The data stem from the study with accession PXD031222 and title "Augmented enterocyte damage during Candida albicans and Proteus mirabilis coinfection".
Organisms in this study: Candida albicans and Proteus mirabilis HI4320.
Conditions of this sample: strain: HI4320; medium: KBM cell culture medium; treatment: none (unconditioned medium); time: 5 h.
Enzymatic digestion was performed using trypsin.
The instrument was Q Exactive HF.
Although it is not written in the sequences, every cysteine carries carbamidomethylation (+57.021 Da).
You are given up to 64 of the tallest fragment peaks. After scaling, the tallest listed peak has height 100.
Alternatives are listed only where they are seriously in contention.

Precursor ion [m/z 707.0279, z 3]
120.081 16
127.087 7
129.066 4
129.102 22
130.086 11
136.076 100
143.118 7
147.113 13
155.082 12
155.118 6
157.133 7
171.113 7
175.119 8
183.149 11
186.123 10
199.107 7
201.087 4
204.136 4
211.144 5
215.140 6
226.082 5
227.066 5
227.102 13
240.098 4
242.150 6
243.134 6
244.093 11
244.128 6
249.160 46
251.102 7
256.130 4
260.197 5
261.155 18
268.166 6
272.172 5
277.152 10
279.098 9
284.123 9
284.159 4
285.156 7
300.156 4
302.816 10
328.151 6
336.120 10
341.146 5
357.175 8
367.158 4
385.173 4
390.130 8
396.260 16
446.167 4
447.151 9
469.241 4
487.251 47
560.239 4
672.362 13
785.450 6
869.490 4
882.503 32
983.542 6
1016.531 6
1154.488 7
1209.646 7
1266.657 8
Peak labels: imm(Y) at 136.076, y4 at 487.251, a2 at 249.160, y8 at 882.503, y1-H2O at 129.102, y2 at 261.155, internal-PLGK at 396.260, internal-PE at 227.102, y1 at 147.113, y6 at 672.362, internal-GP at 155.082, internal-QD at 244.093, internal-PL-CO at 183.149, y1-NH3 at 130.086, internal-DYG at 336.120, internal-GK at 186.123, b2 at 277.152, internal-GPE at 284.123, internal-DY at 279.098, y12 at 1266.657, internal-LQD at 357.175, internal-GL at 171.113, internal-TP at 199.107, y11 at 1209.646, internal-DY-CO at 251.102, internal-GP-CO at 127.087, internal-GL-CO at 143.118, internal-LGP at 268.166, internal-PET at 328.151, y9 at 983.542, internal-LQ at 242.150, y7 at 785.450, y4^2 at 244.128, internal-PEN at 341.146, internal-PL at 211.144, internal-GPET at 385.173, y4-H2O at 469.241
Proposed peptides:
1. YLQDYGLGPETPLGKPENK (0.99)
Mods: none | Chemical formula: C96H147N23O31 | Calculated monoisotopic mass: 2118.0633 Da | Mass error: -0.7 ppm | Explained intensity: 77% | Bonds covered: 10 of 18 | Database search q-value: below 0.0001